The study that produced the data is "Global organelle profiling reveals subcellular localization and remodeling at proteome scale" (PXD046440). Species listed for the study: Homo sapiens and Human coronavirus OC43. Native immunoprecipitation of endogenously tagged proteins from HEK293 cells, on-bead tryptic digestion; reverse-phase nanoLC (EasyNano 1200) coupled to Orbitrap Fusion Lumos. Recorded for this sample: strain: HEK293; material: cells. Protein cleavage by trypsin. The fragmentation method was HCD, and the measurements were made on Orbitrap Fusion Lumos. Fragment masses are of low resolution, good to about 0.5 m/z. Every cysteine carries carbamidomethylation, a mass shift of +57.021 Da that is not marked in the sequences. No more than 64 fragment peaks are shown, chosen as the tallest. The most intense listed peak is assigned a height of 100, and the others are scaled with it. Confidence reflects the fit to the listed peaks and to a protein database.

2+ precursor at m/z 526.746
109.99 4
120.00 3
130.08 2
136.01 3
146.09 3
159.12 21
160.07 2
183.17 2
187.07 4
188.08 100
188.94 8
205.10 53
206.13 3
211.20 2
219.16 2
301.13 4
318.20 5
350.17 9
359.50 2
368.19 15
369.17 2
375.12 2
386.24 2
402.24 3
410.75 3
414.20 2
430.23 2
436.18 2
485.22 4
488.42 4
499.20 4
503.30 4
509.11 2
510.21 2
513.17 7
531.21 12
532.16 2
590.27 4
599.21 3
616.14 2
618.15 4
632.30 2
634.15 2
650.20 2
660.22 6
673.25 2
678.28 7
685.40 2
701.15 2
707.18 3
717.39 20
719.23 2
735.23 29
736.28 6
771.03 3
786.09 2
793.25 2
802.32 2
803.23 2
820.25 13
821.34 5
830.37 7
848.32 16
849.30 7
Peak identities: 205.10 [y1], 318.20 [y2], 375.12 [y3], 368.19 [b3], 531.21 [b4], 678.28 [b5], 735.23 [b6], 848.32 [b7], 187.07 [y1-H2O], 188.08 [y1-NH3], 350.17 [b3-H2O], 513.17 [b4-H2O], 660.22 [b5-H2O], 717.39 [b6-H2O], 830.37 [b7-H2O], 109.99 [Imm-H], 120.00 [Imm-F], 136.01 [Imm-Y], 159.12 [Imm-W], 369.17 [b3 isotope], 532.16 [b4 isotope], 736.28 [b6 isotope], 849.30 [b7 isotope]
Candidate: ETHYFGLW (prob. 99%)
Molecular formula: C52H65N11O13
Monoisotopic mass: 1051.4763 Da
Share of listed intensity explained: 74%
Measured neutral mass: 1051.477 Da
Termini: one end was not made by the enzyme